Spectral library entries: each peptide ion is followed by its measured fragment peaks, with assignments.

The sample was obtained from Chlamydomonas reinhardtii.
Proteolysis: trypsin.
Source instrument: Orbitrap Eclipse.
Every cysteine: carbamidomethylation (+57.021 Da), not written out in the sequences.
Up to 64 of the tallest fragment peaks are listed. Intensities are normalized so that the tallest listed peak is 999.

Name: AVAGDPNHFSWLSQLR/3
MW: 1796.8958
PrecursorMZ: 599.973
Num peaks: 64
159.092 87 immonium W
159.946 16
159.979 20
171.113 253 b2
175.119 24 y1
181.511 167
181.516 73
205.905 18
206.650 17
207.659 19
216.097 23 internal SQ
224.383 21
228.645 16
242.150 38 b3
244.093 24 internal AGD
252.239 18
253.166 18
264.904 22
279.878 19
301.802 20
389.661 22
398.175 52
423.658 25
503.294 120 y4
515.726 24
551.331 61
556.825 22
557.774 31
565.327 22
576.295 31 y15^3+
576.628 48 y15^3+ isotope
579.327 24
586.356 31
587.312 40 y9^2+
592.248 29
593.970 24 parent-H2O^3+
614.316 83
616.378 58 y5
621.870 61
637.258 60
670.858 72
684.346 40 y11-NH3^2+
692.859 220 y11^2+
695.403 46
700.496 23
735.858 37
739.315 25
744.392 89
750.875 76
778.884 184 y13^2+
787.908 49
788.408 62
802.455 42 y6
805.890 47 y14-NH3^2+
814.402 999 y14^2+
814.859 38
823.336 39
889.488 96 y7
892.358 49
910.368 69
931.103 21
1036.557 113 y8
1057.436 35
1863.765 23
Conf.: confident, 99%